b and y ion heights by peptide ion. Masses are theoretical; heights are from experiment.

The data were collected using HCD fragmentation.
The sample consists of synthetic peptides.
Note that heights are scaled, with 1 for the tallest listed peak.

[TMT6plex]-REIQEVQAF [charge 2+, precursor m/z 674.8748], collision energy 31
166.086   0.120 <y1>
237.123   0.060 <y2>
365.182   0.020 <y3>
378.732   0.040 <b4(2+)>
386.271   0.020 <b1>
443.253   0.400 <b5(2+)>
492.787   0.250 <b6(2+)>
515.314   0.020 <b2>
556.817   1.000 <b7(2+)>
592.335   0.310 <b8(2+)>
628.398   0.020 <b3>
756.457   0.030 <b4>
885.499   0.150 <b5>
984.568   0.110 <b6>
1112.626   0.070 <b7>
1183.663   0.020 <b8>

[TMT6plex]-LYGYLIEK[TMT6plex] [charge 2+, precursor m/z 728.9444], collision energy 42
343.254   1.000 <b1>
376.276   0.640 <y1>
505.318   0.480 <y2>
506.318   0.380 <b2>
563.339   0.430 <b3>
618.402   0.280 <y3>
726.402   0.490 <b4>
731.486   0.150 <y4>
839.486   0.300 <b5>
894.550   0.050 <y5>
951.571   0.120 <y6>
952.570   0.120 <b6>
1081.613   0.050 <b7>
1114.635   0.100 <y7>

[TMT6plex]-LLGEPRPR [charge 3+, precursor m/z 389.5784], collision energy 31
175.119   0.040 <y1>
263.166   1.000 <y4(2+)>
272.172   0.090 <y2>
343.254   0.090 <b1>
412.741   0.030 <y7(2+)>
448.282   0.010 <b6(2+)>
456.338   0.050 <b2>
496.808   0.010 <b7(2+)>
513.360   0.140 <b3>
525.326   0.020 <y4>
642.402   0.250 <b4>
711.390   0.010 <y6>
824.474   0.010 <y7>

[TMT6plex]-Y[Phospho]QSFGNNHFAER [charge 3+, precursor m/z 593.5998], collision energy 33
175.119   0.670 <y1>
304.162   0.080 <y2>
330.167   0.470 <y5(2+)>
375.199   0.500 <y3>
387.188   0.190 <y6(2+)>
444.210   0.200 <y7(2+)>
472.720   0.400 <y8(2+)>
522.267   1.000 <y4>
546.255   0.270 <y9(2+)>
601.258   0.230 <b2>
629.266   0.270 <b8(2+)>
659.326   0.400 <y5>
688.290   0.440 <b3>
738.319   0.130 <b10(2+)>
773.369   0.240 <y6>
802.840   0.190 <b11(2+)>
835.359   0.200 <b4>
887.412   0.100 <y7>
892.380   0.170 <b5>
944.433   0.280 <y8>
1006.423   0.250 <b6>
1120.466   0.320 <b7>

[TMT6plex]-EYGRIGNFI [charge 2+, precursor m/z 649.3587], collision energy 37
132.102   0.186 <y1>
279.170   0.576 <y2>
359.213   1.000 <b1>
360.214   0.102 <y6(2+)>
368.203   0.831 <b4(2+)>
393.213   0.051 <y3>
424.745   0.085 <b5(2+)>
453.256   0.136 <b6(2+)>
510.277   0.593 <b7(2+)>
522.276   0.356 <b2>
563.319   0.051 <y5>
579.298   0.322 <b3>
583.811   0.475 <b8(2+)>
735.399   0.068 <b4>
776.441   0.254 <y7>
905.504   0.102 <b6>
939.505   0.898 <y8>
1019.547   0.085 <b7>

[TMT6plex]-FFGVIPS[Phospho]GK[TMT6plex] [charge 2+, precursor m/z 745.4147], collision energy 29
376.276   0.140 <y1>
377.239   0.250 <b1>
433.297   0.380 <y2>
524.307   0.180 <b2>
581.328   0.110 <b3>
680.397   0.490 <b4>
697.348   0.200 <y4>
793.481   1.000 <b5>
810.432   0.040 <y5>
890.534   0.020 <b6>
1113.591   0.030 <y8>

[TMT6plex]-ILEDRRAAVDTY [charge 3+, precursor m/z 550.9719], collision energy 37
182.081   0.581 <y1>
283.129   0.194 <y2>
343.254   0.387 <b1>
428.758   0.032 <b5(2+)>
456.338   0.355 <b2>
476.254   0.677 <y8(2+)>
506.809   0.065 <b6(2+)>
533.767   0.355 <y9(2+)>
577.846   0.129 <b8(2+)>
585.381   0.806 <b3>
627.380   0.194 <b9(2+)>
684.893   0.355 <b10(2+)>
700.408   1.000 <b4>
735.417   0.032 <b11(2+)>
795.400   0.065 <y7>

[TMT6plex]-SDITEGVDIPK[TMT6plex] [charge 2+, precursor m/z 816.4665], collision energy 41
317.202   0.160 <b1>
376.276   0.290 <y1>
432.229   0.890 <b2>
473.328   1.000 <y2>
545.313   0.190 <b3>
586.413   0.130 <y3>
646.361   0.150 <b4>
701.440   0.040 <y4>
775.404   0.170 <b5>
832.425   0.220 <b6>
857.529   0.030 <y6>
931.493   0.070 <b7>
986.572   0.010 <y7>
1046.520   0.470 <b8>
1087.620   0.020 <y8>
1159.604   0.040 <b9>

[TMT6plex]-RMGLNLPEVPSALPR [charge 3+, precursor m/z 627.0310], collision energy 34
175.119   0.080 <y1>
272.172   0.060 <y2>
287.670   0.010 <b3(2+)>
320.692   0.210 <y6(2+)>
344.212   0.020 <b4(2+)>
370.227   0.020 <y7(2+)>
385.256   0.020 <y3>
386.271   0.010 <b1>
401.234   0.410 <b5(2+)>
456.293   0.050 <y4>
457.776   0.280 <b6(2+)>
483.274   0.100 <y9(2+)>
506.302   0.110 <b7(2+)>
543.325   0.120 <y5>
570.823   0.850 <b8(2+)>
620.358   0.350 <b9(2+)>
640.378   1.000 <y6>
687.417   0.020 <b4>
712.400   0.050 <b11(2+)>
739.446   0.190 <y7>
747.919   0.090 <b12(2+)>
801.460   0.130 <b5>
804.461   0.040 <b13(2+)>
852.987   0.010 <b14(2+)>
868.489   0.080 <y8>
914.544   0.080 <b6>
965.541   0.320 <y9>
1078.625   0.010 <y10>
1140.640   0.080 <b8>
1239.708   0.030 <b9>

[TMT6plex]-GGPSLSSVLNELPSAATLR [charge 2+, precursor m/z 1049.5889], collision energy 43
175.119   1.000 <y1>
287.192   0.600 <b1>
288.203   0.190 <y2>
344.213   0.770 <b2>
389.251   0.120 <y3>
441.266   0.140 <b3>
460.288   0.120 <y4>
528.298   0.900 <b4>
531.325   0.210 <y5>
618.357   0.090 <y6>
641.382   0.480 <b5>
715.410   0.750 <y7>
728.414   0.430 <b6>
815.446   0.840 <b7>
828.494   0.660 <y8>
914.514   0.660 <b8>
957.536   0.190 <y9>
1027.599   0.360 <b9>
1071.579   0.180 <y10>
1141.641   0.250 <b10>
1184.663   0.380 <y11>
1270.684   0.360 <b11>
1283.732   0.120 <y12>
1383.768   0.230 <b12>
1457.796   0.330 <y14>

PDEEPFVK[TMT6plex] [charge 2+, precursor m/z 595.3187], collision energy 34
213.087   0.310 <b2>
342.130   0.330 <b3>
360.236   0.120 <y4(2+)>
376.276   0.370 <y1>
471.172   0.280 <b4>
475.344   0.210 <y2>
568.225   0.020 <b5>
622.413   0.160 <y3>
715.293   0.010 <b6>
719.465   1.000 <y4>
848.508   0.060 <y5>
977.551   0.040 <y6>
1092.578   0.040 <y7>

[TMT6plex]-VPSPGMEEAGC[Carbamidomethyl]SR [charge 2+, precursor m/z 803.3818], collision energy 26
175.119   0.040 <y1>
262.151   0.020 <y2>
329.239   1.000 <b1>
426.291   0.020 <b2>
479.203   0.020 <y4>
513.323   0.080 <b3>
547.224   0.190 <y10(2+)>
550.240   0.090 <y5>
590.740   0.020 <y11(2+)>
639.266   0.080 <y12(2+)>
667.398   0.010 <b5>
679.283   0.060 <y6>
798.438   0.020 <b6>
808.325   0.020 <y7>

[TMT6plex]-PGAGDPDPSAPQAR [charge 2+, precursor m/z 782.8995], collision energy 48
175.119   0.290 <y1>
246.156   0.060 <y2>
327.223   0.010 <b1>
374.215   0.010 <y3>
384.244   0.150 <b2>
471.267   0.160 <y4>
512.303   0.070 <b4>
542.305   0.050 <y5>
627.330   0.380 <b5>
629.337   0.020 <y6>
724.383   0.010 <b6>
726.389   1.000 <y7>
839.410   0.150 <b7>
938.469   0.050 <y9>

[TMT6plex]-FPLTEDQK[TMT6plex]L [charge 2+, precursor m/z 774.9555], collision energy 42
377.239   1.000 <b1>
431.248   0.030 <y5(2+)>
474.291   0.120 <b2>
489.360   0.260 <y2>
587.375   0.140 <b3>
617.418   0.520 <y3>
688.423   0.060 <b4>
709.408   0.030 <b8(2+)>
732.445   0.180 <y4>
817.466   0.040 <b5>
861.488   0.100 <y5>
932.493   0.160 <b6>
962.536   0.170 <y6>
1060.551   0.050 <b7>
1075.620   0.040 <y7>
1172.672   0.340 <y8>